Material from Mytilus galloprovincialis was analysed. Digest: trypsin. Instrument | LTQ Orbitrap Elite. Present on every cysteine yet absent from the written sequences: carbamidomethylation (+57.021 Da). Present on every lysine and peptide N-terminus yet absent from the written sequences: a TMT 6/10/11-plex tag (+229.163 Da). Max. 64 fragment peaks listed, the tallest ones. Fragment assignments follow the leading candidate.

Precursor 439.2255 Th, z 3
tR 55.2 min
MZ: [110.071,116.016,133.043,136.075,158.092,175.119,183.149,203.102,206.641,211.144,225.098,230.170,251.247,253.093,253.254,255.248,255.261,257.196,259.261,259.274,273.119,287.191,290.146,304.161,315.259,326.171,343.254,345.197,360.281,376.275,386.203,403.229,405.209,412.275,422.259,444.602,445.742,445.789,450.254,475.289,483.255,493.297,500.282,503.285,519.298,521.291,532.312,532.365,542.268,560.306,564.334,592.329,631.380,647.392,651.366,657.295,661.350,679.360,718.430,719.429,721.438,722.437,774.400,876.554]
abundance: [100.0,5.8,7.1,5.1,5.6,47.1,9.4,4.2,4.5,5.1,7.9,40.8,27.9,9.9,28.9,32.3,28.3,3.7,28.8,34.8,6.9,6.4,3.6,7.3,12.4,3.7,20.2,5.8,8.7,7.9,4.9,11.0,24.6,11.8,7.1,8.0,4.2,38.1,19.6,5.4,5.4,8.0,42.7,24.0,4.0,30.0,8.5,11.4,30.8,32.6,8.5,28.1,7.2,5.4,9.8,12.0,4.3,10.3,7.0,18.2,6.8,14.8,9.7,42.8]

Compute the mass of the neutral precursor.
Take the m/z, subtract 1.00728, multiply what remains by 3, and you get 1314.655 Da.

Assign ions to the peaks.
175.119: y1, 304.161: y2, 405.209: y3, 542.268: y4, 657.295: y5, 343.254: b1, 503.285: b2, 560.306: b3, 774.400: b5, 158.092: y1-NH3, 315.259: a1, 475.289: a2, 532.312: a3, 110.071: Imm-H, 133.043: Imm-C(cam), 230.170: cleaved tag

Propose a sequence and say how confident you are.
LCGVDHTER, confident, 99%

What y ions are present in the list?
y1, y2, y3, y4 and y5.